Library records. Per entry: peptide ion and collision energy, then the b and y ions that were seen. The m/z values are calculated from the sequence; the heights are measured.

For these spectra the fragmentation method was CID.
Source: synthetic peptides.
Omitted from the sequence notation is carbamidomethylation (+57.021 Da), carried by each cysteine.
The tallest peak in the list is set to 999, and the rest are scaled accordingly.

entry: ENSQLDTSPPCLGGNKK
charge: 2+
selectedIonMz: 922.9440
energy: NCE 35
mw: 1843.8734
peak_mz: [446.27, 459.18, 485.76, 503.29, 572.27, 579.80, 616.38, 637.31, 687.29, 693.86, 757.89, 776.41, 788.34, 801.40, 849.89, 858.42, 873.46, 875.37, 970.51, 972.43, 1057.55, 1069.48, 1158.59, 1273.62, 1342.59, 1386.70, 1698.78]
rel: [25, 25, 25, 76, 25, 25, 51, 13, 114, 38, 51, 38, 38, 164, 38, 266, 114, 101, 999, 164, 253, 25, 480, 253, 25, 76, 13]
assignment: ["y4", "b4", "y9^2+", "y5", "b5", "y11^2+", "y6", "y12^2+", "b6", "y13^2+", "y14^2+", "y7", "b7", "y15^2+", "b16^2+", "y16^2+", "y8", "b8", "y9", "b9", "y10", "b10", "y11", "y12", "b12", "y13", "b16"]

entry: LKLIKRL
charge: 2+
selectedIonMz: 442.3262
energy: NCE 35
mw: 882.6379
peak_mz: [242.19, 288.20, 321.74, 355.27, 376.78, 385.78, 416.30, 468.35, 529.38, 596.45, 642.47, 752.55, 770.56]
rel: [220, 50, 80, 110, 340, 599, 220, 30, 350, 10, 999, 20, 30]
assignment: ["b2", "y2", "y5^2+", "b3", "b6^2+", "y6^2+", "y3", "b4", "y4", "b5", "y5", "b6", "y6"]

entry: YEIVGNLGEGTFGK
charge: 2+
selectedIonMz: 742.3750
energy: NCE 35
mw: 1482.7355
peak_mz: [293.11, 351.20, 406.20, 452.25, 505.27, 509.27, 562.29, 596.32, 638.31, 660.84, 676.33, 695.34, 789.41, 808.42, 922.46, 975.48, 979.48, 1032.50, 1078.55, 1133.55, 1191.64, 1280.62, 1337.64]
rel: [320, 60, 320, 20, 150, 120, 40, 310, 50, 40, 40, 470, 100, 160, 170, 50, 999, 10, 589, 40, 240, 40, 20]
assignment: ["b2", "y3", "b3", "y4", "b4", "y5", "b5", "y12^2+", "y6", "y13^2+", "b6", "y7", "b7", "y8", "y9", "b9", "y10", "b10", "y11", "b11", "y12", "b12", "b13"]

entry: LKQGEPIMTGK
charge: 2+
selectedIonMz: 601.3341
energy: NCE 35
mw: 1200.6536
peak_mz: [204.13, 242.19, 305.18, 323.68, 370.24, 427.27, 436.22, 480.74, 528.28, 544.79, 549.31, 556.31, 646.36, 766.45, 775.40, 832.42, 897.49, 960.48, 998.53, 1055.56]
rel: [30, 350, 90, 20, 300, 20, 110, 30, 20, 450, 140, 250, 549, 70, 80, 739, 100, 999, 70, 50]
assignment: ["y2", "b2", "y3", "y6^2+", "b3", "b4", "y4", "y9^2+", "b10^2+", "y10^2+", "y5", "b5", "y6", "b7", "y7", "y8", "b8", "y9", "b9", "b10"]

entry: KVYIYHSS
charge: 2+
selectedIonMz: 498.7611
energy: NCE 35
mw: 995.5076
peak_mz: [193.08, 228.17, 247.11, 252.66, 303.65, 330.14, 385.18, 391.23, 402.72, 434.71, 446.24, 493.20, 504.32, 606.29, 667.38, 769.35, 804.44, 868.42]
rel: [90, 180, 40, 10, 20, 140, 370, 90, 559, 120, 989, 120, 70, 180, 220, 999, 280, 689]
assignment: ["y2", "b2", "y4^2+", "b4^2+", "y5^2+", "y3", "y6^2+", "b3", "b6^2+", "y7^2+", "b7^2+", "y4", "b4", "y5", "b5", "y6", "b6", "y7"]

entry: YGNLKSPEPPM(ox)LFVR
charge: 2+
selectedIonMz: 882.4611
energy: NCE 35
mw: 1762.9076
peak_mz: [335.14, 421.26, 438.24, 448.22, 493.75, 534.34, 576.31, 658.86, 663.35, 672.34, 681.38, 715.40, 760.40, 772.42, 778.43, 795.41, 800.93, 875.48, 889.44, 986.49, 1004.52, 1083.55, 1101.58, 1188.61, 1230.58, 1316.70, 1343.67, 1490.73, 1589.80]
rel: [190, 30, 20, 190, 20, 10, 130, 70, 420, 20, 20, 30, 30, 20, 30, 10, 30, 340, 100, 20, 30, 20, 999, 979, 10, 120, 20, 10, 50]
assignment: ["b3", "y3", "y7^2+", "b4", "b9^2+", "y4", "b5", "y11^2+", "b6", "b12^2+", "y5", "y12^2+", "b7", "y13^2+", "y6", "b14^2+", "y14^2+", "y7", "b8", "b9", "y8", "b10", "y9", "y10", "b11", "y11", "b12", "b13", "b14"]